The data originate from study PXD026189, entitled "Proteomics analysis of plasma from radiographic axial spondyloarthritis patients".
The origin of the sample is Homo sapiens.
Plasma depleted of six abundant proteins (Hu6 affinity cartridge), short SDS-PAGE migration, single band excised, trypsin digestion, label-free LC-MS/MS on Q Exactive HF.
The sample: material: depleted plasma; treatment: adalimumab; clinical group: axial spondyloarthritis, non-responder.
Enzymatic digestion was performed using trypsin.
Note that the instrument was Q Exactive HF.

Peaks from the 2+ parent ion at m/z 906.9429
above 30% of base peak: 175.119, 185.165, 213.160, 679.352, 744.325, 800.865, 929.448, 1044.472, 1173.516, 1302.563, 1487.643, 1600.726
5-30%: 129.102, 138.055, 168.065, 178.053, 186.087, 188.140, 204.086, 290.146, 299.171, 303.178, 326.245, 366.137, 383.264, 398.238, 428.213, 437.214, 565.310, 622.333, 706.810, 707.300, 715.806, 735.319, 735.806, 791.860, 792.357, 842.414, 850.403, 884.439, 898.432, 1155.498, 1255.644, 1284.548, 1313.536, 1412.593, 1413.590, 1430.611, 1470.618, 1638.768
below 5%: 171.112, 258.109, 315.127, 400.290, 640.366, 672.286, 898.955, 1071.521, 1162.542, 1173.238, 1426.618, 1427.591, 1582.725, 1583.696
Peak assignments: y1 175.119, y2 290.146, y3 437.214, y4 565.310, y5 622.333, y6 679.352, y7 842.414, y8 929.448, y9 1044.472, y10 1173.516, y11 1302.563, y12 1430.611, y12 2+ 715.806, y13 1487.643, y13 2+ 744.325, y14 1600.726, y14 2+ 800.865, y15 2+ 850.403, b2 213.160, b3 326.245, b4 383.264, b6 640.366, b8 884.439, b15 1638.768, y10-H2O 1155.498, y11-H2O 1284.548, y12-NH3 1413.590, y12-H2O 2+ 706.810, y12-NH3 2+ 707.300, y13-NH3 1470.618, y13-H2O 2+ 735.319, y13-NH3 2+ 735.806, y14-H2O 1582.725, y14-NH3 1583.696, y14-H2O 2+ 791.860, y14-NH3 2+ 792.357, a2 185.165, prec-NH3 2+ 898.432, int. LG 171.112, int. GQ 186.087, int. QE 258.109, int. LGQ 299.171, int. VLGQ 398.238, int. LGQE 428.213
Proposed sequence: IVLGQEQ[Deamidated]DSYGGKFDR, 99%
PTMs: deamidation on Q7; Elemental formula: C79H121N21O28; Calculated monoisotopic mass: 1811.8690 Da; Bonds covered: 15 of 15; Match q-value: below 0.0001; Measured neutral mass: 1811.871 Da; Residues the ladder does not order: none